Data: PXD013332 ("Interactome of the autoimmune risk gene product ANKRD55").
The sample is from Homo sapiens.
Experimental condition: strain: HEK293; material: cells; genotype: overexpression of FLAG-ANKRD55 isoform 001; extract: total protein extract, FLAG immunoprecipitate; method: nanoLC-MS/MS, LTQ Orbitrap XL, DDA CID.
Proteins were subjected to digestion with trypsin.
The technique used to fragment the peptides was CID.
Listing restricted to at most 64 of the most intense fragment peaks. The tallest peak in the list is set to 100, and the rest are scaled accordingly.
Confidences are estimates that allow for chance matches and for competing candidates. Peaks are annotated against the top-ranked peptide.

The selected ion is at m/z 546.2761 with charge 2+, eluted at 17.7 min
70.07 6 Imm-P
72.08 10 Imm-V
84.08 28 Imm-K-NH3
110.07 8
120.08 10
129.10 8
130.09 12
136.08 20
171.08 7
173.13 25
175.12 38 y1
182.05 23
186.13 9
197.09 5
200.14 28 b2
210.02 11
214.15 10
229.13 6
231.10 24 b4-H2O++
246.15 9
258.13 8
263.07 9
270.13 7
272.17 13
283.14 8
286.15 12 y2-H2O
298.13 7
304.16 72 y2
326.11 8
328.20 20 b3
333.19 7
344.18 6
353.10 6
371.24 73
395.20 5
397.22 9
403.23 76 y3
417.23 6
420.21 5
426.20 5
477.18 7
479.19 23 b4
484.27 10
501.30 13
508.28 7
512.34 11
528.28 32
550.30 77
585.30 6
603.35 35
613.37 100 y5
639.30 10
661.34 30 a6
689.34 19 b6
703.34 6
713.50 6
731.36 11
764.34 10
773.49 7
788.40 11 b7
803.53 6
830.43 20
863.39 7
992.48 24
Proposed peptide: KAQC[Trioxidation]PIVER
How sure: 0.90
Not ruled out: none in contention
PTMs: trioxidation on C4 | Molecular formula: C44H78N14O16S | Cleavages seen: 6 of 8 | Source protein: Small ribosomal subunit protein uS7 (RPS5, P46782) | Species: Homo sapiens